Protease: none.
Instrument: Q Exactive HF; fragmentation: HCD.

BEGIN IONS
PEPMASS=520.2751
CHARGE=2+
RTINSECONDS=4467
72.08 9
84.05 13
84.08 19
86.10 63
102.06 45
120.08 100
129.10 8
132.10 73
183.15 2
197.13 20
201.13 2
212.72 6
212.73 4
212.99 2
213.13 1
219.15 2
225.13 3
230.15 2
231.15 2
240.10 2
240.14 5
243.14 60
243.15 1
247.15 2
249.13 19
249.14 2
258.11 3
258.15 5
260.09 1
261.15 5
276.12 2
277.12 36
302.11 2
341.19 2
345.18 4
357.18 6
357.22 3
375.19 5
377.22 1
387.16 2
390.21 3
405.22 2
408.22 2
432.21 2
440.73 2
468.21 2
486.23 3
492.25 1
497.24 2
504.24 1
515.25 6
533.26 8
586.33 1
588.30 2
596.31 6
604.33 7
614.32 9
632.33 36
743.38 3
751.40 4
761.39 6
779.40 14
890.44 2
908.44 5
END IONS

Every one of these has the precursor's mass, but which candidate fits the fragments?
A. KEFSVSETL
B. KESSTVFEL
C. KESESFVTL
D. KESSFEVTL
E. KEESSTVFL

Best fit: B

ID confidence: 99%
Matched peaks: 72.08 (V immonium); 84.05 (E-H2O immonium); 84.08 (K-NH3 immonium); 86.10 (L/I immonium); 102.06 (E immonium); 120.08 (F immonium); 132.10 (y1); 201.13 (int(TV)); 219.15 (int(VF-CO)); 230.15 (a2); 240.14 (b2-H2O); 243.14 (y2-H2O); 247.15 (int(VF)); 249.13 (int(FE-CO)); 258.11 (int(SST-H2O)); 258.15 (b2); 261.15 (y2); 276.12 (int(SST)); 277.12 (int(FE)); 345.18 (b3); 375.19 (int(SSTV)); 390.21 (b7²⁺); 408.22 (y3); 432.21 (b4); 515.25 (b5-H2O); 533.26 (b5); 604.33 (a6); 614.32 (b6-H2O); 632.33 (b6); 751.40 (a7); 761.39 (b7-H2O); 779.40 (b7); 890.44 (b8-H2O); 908.44 (b8)